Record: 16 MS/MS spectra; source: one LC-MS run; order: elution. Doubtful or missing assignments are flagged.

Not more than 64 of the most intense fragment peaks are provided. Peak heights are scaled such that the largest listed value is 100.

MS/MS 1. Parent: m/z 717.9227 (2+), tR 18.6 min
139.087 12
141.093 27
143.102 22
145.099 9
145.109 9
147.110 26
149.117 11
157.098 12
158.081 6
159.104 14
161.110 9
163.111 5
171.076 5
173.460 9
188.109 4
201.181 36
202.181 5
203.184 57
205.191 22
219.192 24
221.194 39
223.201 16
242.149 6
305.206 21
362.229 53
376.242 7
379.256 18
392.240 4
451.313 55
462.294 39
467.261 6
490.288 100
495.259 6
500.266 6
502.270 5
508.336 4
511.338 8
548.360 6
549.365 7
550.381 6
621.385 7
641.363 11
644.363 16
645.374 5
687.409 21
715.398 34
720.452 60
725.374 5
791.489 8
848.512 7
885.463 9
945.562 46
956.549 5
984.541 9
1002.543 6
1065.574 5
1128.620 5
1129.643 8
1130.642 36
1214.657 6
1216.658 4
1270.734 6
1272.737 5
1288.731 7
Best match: [+304.2054]-GQPGAP[+15.9949]GVK[+304.2054]
Conf.: likely, 75%
Fragment ions: 451.31 y1 +K[+304.2054] | 550.38 y2 +V | 720.45 y4 +P[+15.9949]G | 791.49 y5 +A | 848.51 y6 +G | 945.56 y7 +P | 362.23 b1 +[+304.2054]-G | 490.29 b2 +Q | 644.36 b4 +PG | 715.40 b5 +A | 885.46 b7 +P[+15.9949]G | 984.54 b8 +V | 462.29 a2 | 687.41 a5 | 157.10 GV internal | 171.08 P[+15.9949]G internal

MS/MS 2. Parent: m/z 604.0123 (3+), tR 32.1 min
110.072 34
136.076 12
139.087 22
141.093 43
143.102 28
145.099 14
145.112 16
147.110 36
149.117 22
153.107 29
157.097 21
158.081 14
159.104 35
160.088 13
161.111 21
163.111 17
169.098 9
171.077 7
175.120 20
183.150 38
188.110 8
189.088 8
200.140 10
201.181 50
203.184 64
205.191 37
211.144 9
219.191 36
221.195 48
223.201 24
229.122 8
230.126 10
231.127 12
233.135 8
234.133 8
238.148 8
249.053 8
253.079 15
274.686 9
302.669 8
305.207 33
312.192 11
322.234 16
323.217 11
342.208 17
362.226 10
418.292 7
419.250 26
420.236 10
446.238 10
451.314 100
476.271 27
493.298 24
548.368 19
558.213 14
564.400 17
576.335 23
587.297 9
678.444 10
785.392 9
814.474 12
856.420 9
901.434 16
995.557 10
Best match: [+304.2054]-NGQPITSENIK[+304.2054] selected as M+1
Conf.: confident, 99%
Fragment ions: 451.31 y1 +K[+304.2054] | 564.40 y2 +I | 678.44 y3 +N | 995.56 y6 +TSE | 419.25 b1 +[+304.2054]-N | 476.27 b2 +G | 814.47 b5 +QPI | 587.30 b3-NH3 | 576.34 a3 | 305.21 tag ion

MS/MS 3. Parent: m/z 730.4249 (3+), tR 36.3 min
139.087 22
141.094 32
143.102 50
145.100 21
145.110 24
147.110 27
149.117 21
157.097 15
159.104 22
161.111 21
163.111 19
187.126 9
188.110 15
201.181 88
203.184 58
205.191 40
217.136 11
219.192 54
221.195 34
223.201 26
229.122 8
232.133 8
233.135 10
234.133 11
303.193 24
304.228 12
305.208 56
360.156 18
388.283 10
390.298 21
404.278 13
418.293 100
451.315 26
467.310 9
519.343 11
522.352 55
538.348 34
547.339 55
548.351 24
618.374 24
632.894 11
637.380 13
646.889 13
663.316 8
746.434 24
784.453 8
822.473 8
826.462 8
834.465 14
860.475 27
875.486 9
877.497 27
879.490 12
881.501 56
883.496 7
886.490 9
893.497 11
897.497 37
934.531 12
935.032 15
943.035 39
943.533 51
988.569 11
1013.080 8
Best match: [+304.2054]-IEAQNK[+304.2054]P[+15.9949]FDAK[+304.2054]
Conf.: probable, 90%
Fragment ions: 451.32 y1 +K[+304.2054] | 522.35 y2 +A | 637.38 y3 +D | 784.45 y4 +F | 897.50 y5 +P[+15.9949] | 886.49 y10 2+ | 418.29 b1 +[+304.2054]-I | 547.34 b2 +E | 618.37 b3 +A | 746.43 b4 +Q | 860.48 b5 +N | 646.89 b6 2+ +K[+304.2054] | 834.47 b9 2+ +P[+15.9949]FD | 879.49 y5-H2O | 390.30 a1 | 519.34 a2

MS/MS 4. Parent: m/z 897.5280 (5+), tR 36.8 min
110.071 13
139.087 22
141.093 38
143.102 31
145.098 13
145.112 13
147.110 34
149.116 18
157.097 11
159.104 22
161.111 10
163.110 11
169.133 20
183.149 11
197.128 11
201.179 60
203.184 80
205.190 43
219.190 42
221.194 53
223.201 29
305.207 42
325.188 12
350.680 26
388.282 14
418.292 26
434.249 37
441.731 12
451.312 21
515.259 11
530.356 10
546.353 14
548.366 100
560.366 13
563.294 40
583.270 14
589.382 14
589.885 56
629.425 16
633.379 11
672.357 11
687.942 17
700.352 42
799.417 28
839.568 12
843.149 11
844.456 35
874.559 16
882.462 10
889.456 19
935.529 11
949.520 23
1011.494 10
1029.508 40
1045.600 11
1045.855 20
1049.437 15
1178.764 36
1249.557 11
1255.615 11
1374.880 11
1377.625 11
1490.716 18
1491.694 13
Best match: [+304.2054]-EEHVTEPEK[+304.2054]PIPVK[+304.2054]PVQEEPVPTK[+304.2054]PK[+304.2054] selected as M+1
Conf.: probable, 90%
Fragment ions: 451.31 y1 +K[+304.2054] | 548.37 y2 +P | 1178.76 y5 +PTK[+304.2054] | 589.89 y5 2+ | 1374.88 y7 +PV | 687.94 y7 2+ | 434.25 b1 +[+304.2054]-E | 563.29 b2 +E | 700.35 b3 +H | 350.68 b3 2+ | 799.42 b4 +V | 1029.51 b6 +TE | 515.26 b6 2+ | 1255.62 b8 +PE | 844.46 b9 2+ +K[+304.2054] | 949.52 b11 2+ +PI | 530.36 y2-H2O | 882.46 b5-H2O | 441.73 b5-H2O 2+ | 1011.49 b6-H2O | 672.36 a3 | 325.19 PVQ internal | 583.27 PVQEE internal | 629.43 PVK[+304.2054] internal | 110.07 Imm-H

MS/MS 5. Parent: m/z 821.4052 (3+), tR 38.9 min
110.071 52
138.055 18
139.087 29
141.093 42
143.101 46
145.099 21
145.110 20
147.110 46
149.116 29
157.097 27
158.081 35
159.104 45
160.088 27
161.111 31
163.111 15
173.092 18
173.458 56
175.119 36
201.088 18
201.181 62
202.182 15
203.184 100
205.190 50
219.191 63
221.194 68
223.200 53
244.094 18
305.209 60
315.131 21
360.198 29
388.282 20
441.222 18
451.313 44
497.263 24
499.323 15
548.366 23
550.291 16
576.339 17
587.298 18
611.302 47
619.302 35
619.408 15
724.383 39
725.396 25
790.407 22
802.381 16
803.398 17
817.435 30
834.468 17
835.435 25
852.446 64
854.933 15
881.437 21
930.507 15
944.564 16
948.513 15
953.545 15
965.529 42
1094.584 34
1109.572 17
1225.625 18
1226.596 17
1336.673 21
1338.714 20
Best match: K[+304.2054]M[+15.9949]EGDLNEMEIQLNHANR
Conf.: likely, 75%
Alternative assignments: [+304.2054]-KM[+15.9949]EGDLNEMEIQLNHANR [unlikely, 25%]
The peaks do not settle the modification site.
Fragment ions, taking the likeliest candidate: 175.12 y1 +R | 360.20 y3 +AN | 497.26 y4 +H | 611.30 y5 +N | 724.38 y6 +L | 852.45 y7 +Q | 965.53 y8 +I | 1094.58 y9 +E | 1225.63 y10 +M | 881.44 b5 | 441.22 b5 2+ | 619.30 b8 2+ +LNE | 948.51 y8-NH3 | 817.44 b5-CH4SO | 110.07 Imm-H

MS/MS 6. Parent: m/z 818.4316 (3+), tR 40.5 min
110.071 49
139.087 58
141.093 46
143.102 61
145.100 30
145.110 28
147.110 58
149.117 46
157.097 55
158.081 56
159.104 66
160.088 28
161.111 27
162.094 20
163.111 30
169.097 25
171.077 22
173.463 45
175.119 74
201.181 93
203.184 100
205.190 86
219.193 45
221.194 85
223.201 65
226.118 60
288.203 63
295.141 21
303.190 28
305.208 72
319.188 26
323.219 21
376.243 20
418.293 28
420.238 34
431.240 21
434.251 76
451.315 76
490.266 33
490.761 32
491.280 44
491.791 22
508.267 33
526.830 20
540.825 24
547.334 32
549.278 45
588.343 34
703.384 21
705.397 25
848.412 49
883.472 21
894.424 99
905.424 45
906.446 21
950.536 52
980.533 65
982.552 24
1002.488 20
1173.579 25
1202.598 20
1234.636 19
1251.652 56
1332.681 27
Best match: none found

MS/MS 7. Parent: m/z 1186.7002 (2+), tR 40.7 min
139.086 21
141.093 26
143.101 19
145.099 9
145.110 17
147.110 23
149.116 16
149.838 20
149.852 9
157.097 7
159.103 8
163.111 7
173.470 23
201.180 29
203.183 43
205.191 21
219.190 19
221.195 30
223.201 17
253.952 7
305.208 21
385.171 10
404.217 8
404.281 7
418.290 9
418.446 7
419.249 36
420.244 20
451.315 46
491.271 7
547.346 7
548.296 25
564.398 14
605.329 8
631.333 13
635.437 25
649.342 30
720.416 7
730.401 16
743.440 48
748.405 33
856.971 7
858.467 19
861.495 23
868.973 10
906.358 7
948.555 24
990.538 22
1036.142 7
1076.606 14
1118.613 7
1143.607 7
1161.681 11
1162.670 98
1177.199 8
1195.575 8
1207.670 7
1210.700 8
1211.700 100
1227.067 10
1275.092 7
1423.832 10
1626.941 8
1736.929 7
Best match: [+304.2054]-NETVIEK[+304.2054]PTDALK[+304.2054] selected as M+2
Conf.: confident, 99%
Fragment ions: 451.32 y1 +K[+304.2054] | 564.40 y2 +L | 635.44 y3 +A | 948.56 y6 +PTD | 419.25 b1 +[+304.2054]-N | 548.30 b2 +E | 649.34 b3 +T | 748.41 b4 +V | 861.50 b5 +I | 990.54 b6 +E | 631.33 b3-H2O | 730.40 b4-H2O | 720.42 a4 | 1177.20 p-NH3 2+ | 385.17 PTDA internal | 305.21 tag ion

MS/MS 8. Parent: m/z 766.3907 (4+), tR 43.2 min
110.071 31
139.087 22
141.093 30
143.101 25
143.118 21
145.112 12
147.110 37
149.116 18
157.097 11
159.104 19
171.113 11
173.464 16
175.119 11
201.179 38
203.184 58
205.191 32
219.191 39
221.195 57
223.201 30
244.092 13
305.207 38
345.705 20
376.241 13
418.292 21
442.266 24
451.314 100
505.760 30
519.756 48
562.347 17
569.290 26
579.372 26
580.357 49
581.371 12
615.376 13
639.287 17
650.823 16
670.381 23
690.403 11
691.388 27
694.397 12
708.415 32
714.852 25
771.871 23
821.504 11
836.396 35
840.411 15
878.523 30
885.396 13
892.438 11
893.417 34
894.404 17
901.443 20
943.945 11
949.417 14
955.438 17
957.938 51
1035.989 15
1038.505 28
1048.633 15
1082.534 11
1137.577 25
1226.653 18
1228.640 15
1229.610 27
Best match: [+304.2054]-HIDC[+57.0215]AHVYQNENEVGLGLQEK[+304.2054] selected as M+1
Conf.: confident, 99%
Fragment ions: 451.31 y1 +K[+304.2054] | 580.36 y2 +E | 708.42 y3 +Q | 821.50 y4 +L | 878.52 y5 +G | 1048.63 y7 +GL | 442.27 b1 +[+304.2054]-H | 670.38 b3 +ID | 901.44 b5 +C[+57.0215]A | 1038.51 b6 +H | 519.76 b6 2+ | 1137.58 b7 +V | 569.29 b7 2+ | 650.82 b8 2+ +Y | 714.85 b9 2+ +Q | 771.87 b10 2+ +N | 836.40 b11 2+ +E | 893.42 b12 2+ +N | 957.94 b13 2+ +E | 1035.99 b15 2+ +VG | 562.35 y2-H2O | 690.40 y3-H2O | 691.39 y3-NH3 | 345.71 y3-H2O 2+ | 949.42 b13-NH3 2+ | 143.12 GL-CO internal | 157.10 VG internal | 171.11 GL internal | 244.09 NE internal | 110.07 Imm-H

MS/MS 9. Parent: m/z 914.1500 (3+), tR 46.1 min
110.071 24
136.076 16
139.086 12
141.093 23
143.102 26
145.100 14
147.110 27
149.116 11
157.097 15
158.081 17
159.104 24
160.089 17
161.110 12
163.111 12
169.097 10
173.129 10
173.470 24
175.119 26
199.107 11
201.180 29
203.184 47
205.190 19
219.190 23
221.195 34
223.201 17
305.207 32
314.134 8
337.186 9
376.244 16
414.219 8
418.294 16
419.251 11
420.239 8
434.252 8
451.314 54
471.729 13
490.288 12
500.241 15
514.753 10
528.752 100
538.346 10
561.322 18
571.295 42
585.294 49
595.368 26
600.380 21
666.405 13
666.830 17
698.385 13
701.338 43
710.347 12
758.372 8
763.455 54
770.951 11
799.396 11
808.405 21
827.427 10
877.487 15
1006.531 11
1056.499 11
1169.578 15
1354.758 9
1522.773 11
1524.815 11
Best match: [+304.2054]-NAAHEDGGIYSLTVENPAGSK[+304.2054] selected as M+2
Conf.: confident, 99%
Fragment ions: 451.31 y1 +K[+304.2054] | 538.35 y2 +S | 595.37 y3 +G | 666.41 y4 +A | 763.46 y5 +P | 877.49 y6 +N | 1006.53 y7 +E | 419.25 b1 +[+304.2054]-N | 490.29 b2 +A | 561.32 b3 +A | 698.39 b4 +H | 827.43 b5 +E | 414.22 b5 2+ | 471.73 b6 2+ +D | 500.24 b7 2+ +G | 1056.50 b8 +G | 528.75 b8 2+ | 1169.58 b9 +I | 585.29 b9 2+ | 666.83 b10 2+ +Y | 710.35 b11 2+ +S | 701.34 b11-H2O 2+ | 758.37 b12-NH3 2+ | 808.41 b13-H2O 2+ | 169.10 PA internal | 110.07 Imm-H | 136.08 Imm-Y

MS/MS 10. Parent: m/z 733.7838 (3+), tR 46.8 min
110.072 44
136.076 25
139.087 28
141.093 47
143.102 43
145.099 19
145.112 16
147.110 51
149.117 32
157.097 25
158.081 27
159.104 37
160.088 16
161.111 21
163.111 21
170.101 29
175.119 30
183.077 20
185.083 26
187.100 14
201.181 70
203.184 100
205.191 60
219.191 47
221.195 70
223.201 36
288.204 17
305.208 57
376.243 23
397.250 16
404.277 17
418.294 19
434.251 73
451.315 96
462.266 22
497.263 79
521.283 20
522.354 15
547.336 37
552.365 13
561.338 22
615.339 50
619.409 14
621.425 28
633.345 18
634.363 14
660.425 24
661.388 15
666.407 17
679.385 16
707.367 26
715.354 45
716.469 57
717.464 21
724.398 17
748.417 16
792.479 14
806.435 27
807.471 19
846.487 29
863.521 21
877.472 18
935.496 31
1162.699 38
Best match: [+304.2054]-SSISLAWK[+304.2054]PPAK[+304.2054] selected as M+2
Conf.: probable, 90%
Fragment ions: 451.32 y1 +K[+304.2054] | 522.35 y2 +A | 619.41 y3 +P | 716.47 y4 +P | 679.39 b4 | 792.48 b5 +L | 863.52 b6 +A | 661.39 b4-H2O

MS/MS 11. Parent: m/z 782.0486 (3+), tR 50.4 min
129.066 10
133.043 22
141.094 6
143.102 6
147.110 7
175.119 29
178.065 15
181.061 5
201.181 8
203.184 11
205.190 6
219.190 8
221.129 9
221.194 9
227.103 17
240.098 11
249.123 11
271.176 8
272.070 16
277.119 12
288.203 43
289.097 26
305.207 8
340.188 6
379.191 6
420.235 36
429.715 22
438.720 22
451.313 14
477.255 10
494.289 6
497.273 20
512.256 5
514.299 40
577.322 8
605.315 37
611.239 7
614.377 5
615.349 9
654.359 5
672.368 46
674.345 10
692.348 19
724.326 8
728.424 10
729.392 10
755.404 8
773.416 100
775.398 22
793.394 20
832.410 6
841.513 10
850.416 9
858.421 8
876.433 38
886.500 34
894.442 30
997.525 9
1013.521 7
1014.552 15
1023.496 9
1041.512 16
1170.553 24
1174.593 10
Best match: [+304.2054]-N[+0.9840]GQSTTFEC[+57.0215]QITGTPEIR
Conf.: confident, 99%
Fragment ions: 175.12 y1 +R | 288.20 y2 +I | 514.30 y4 +PE | 615.35 y5 +T | 672.37 y6 +G | 773.42 y7 +T | 886.50 y8 +I | 1014.55 y9 +Q | 1174.59 y10 +C[+57.0215] | 420.24 b1 +[+304.2054]-N[+0.9840] | 477.26 b2 +G | 605.32 b3 +Q | 692.35 b4 +S | 793.39 b5 +T | 894.44 b6 +T | 1041.51 b7 +F | 1170.55 b8 +E | 271.18 y2-NH3 | 497.27 y4-NH3 | 654.36 y6-H2O | 755.40 y7-H2O | 997.53 y9-NH3 | 674.35 b4-H2O | 775.40 b5-H2O | 876.43 b6-H2O | 1023.50 b7-H2O | 577.32 a3 | 1013.52 a7 | 221.13 TF-CO internal | 227.10 PE internal | 249.12 TF internal | 277.12 FE internal | 289.10 C[+57.0215]Q internal | 340.19 PEI internal | 133.04 Imm-C(cam)

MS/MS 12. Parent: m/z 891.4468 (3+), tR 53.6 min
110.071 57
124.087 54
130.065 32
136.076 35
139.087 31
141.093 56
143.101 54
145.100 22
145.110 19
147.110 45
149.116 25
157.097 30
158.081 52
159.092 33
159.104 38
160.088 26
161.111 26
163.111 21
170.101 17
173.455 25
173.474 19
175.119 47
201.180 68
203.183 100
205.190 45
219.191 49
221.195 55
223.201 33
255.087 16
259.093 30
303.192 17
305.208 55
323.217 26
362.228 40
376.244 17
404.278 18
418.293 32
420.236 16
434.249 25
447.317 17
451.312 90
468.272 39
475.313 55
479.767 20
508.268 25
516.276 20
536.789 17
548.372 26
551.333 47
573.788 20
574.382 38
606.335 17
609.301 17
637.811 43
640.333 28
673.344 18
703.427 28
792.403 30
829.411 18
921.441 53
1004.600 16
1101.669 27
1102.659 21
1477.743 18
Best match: [+304.2054]-EATADEWTTC[+57.0215]TPPTGLQGK[+304.2054] selected as M+1
Conf.: likely, 70%
Fragment ions: 451.31 y1 +K[+304.2054] | 1004.60 y7 | 1101.67 y8 +P | 551.33 y8 2+ | 434.25 b1 +[+304.2054]-E | 606.34 b3 +AT | 792.40 b5 +AD | 921.44 b6 +E | 673.34 y10-NH3 2+ | 159.09 Imm-W

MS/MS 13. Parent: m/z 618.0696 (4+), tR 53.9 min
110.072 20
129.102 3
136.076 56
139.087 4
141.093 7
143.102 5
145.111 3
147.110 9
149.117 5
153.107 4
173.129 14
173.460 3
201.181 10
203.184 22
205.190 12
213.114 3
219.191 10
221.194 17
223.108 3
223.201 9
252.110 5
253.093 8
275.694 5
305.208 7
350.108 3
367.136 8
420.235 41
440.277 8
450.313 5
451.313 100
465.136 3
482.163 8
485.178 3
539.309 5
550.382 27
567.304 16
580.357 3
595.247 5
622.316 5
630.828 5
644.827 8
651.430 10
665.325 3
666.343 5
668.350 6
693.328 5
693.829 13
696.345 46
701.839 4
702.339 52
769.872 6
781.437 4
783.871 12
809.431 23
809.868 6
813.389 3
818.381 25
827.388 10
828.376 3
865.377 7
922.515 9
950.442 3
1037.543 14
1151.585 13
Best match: [+304.2054]-DFEIIDNHDYSYTVK[+304.2054] selected as M+2
Conf.: confident, 99%
Fragment ions: 451.31 y1 +K[+304.2054] | 550.38 y2 +V | 275.69 y2 2+ | 651.43 y3 +T | 420.24 b1 +[+304.2054]-D | 567.30 b2 +F | 696.35 b3 +E | 809.43 b4 +I | 922.52 b5 +I | 1037.54 b6 +D | 1151.59 b7 +N | 644.83 b8 2+ +H | 702.34 b9 2+ +D | 783.87 b10 2+ +Y | 827.39 b11 2+ +S | 693.33 b9-H2O 2+ | 693.83 b9-NH3 2+ | 818.38 b11-H2O 2+ | 950.44 b13-H2O 2+ | 539.31 a2 | 668.35 a3 | 781.44 a4 | 252.11 NH internal | 253.09 HD internal | 367.14 DNH internal | 482.16 DNHD internal | 110.07 Imm-H | 136.08 Imm-Y

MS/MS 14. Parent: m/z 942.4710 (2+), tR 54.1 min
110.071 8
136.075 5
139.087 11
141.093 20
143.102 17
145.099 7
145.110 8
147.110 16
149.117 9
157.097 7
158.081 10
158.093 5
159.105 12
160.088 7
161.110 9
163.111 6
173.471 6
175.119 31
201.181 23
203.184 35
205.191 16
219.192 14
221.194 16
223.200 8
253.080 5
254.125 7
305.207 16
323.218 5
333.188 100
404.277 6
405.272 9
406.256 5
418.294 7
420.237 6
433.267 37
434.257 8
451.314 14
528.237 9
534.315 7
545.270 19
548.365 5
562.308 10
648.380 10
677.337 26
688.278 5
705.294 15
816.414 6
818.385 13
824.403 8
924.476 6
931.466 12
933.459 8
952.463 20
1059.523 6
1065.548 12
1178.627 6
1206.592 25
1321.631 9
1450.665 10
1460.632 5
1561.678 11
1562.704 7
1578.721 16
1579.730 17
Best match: [+304.2054]-QEDFQLLC[+57.0215]PDGTR selected as M+1
Conf.: confident, 99%
Fragment ions: 175.12 y1 +R | 333.19 y3 +GT | 545.27 y5 +PD | 705.29 y6 +C[+57.0215] | 818.39 y7 +L | 931.47 y8 +L | 1059.52 y9 +Q | 1206.59 y10 +F | 1321.63 y11 +D | 1450.67 y12 +E | 433.27 b1 +[+304.2054]-Q | 562.31 b2 +E | 677.34 b3 +D | 824.40 b4 +F | 952.46 b5 +Q | 1065.55 b6 +L | 1178.63 b7 +L | 158.09 y1-NH3 | 528.24 y5-NH3 | 688.28 y6-NH3 | 405.27 a1 | 534.32 a2 | 924.48 a5 | 933.46 p-NH3 2+

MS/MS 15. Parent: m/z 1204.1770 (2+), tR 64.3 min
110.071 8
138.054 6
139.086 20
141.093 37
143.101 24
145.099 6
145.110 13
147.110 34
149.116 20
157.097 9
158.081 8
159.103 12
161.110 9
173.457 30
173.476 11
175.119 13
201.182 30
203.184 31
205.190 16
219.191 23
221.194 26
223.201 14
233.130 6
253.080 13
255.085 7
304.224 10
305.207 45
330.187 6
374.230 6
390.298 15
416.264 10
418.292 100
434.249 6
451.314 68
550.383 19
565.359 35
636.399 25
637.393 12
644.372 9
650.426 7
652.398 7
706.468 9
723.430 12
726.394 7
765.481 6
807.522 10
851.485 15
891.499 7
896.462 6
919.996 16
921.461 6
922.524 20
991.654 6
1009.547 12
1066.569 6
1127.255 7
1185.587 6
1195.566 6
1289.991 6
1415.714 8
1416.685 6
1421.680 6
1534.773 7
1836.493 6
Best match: [+304.2054]-IFASQASGFSDALTGVVK[+304.2054] selected as M+1
Conf.: confident, 99%
Fragment ions: 451.31 y1 +K[+304.2054] | 550.38 y2 +V | 706.47 y4 +GV | 807.52 y5 +T | 991.65 y7 +AL | 418.29 b1 +[+304.2054]-I | 565.36 b2 +F | 636.40 b3 +A | 723.43 b4 +S | 851.49 b5 +Q | 922.52 b6 +A | 1009.55 b7 +S | 1066.57 b8 +G | 1415.71 b11 +FSD | 390.30 a1

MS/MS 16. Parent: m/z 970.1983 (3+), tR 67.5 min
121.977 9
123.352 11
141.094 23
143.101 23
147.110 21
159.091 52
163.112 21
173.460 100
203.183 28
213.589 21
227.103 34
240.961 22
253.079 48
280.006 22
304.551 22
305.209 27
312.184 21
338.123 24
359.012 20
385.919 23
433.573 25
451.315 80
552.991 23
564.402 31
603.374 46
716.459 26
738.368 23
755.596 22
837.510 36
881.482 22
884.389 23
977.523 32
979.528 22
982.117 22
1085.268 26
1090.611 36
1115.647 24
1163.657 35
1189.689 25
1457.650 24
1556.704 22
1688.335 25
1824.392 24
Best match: [+304.2054]-ALNLTC[+57.0215]IVWGDPTPEVSWLK[+304.2054] selected as M+1
Conf.: probable, 90%
Fragment ions: 451.32 y1 +K[+304.2054] | 564.40 y2 +L | 837.51 y4 +SW | 603.37 b3 +[+304.2054]-ALN | 716.46 b4 +L | 977.52 b6 +TC[+57.0215] | 1090.61 b7 +I | 1189.69 b8 +V | 159.09 Imm-W | 305.21 tag ion

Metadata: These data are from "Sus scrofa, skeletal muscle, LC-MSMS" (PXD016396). The sample is from Sus scrofa domesticus. Protease: trypsin. Instrument: Orbitrap Fusion, HCD.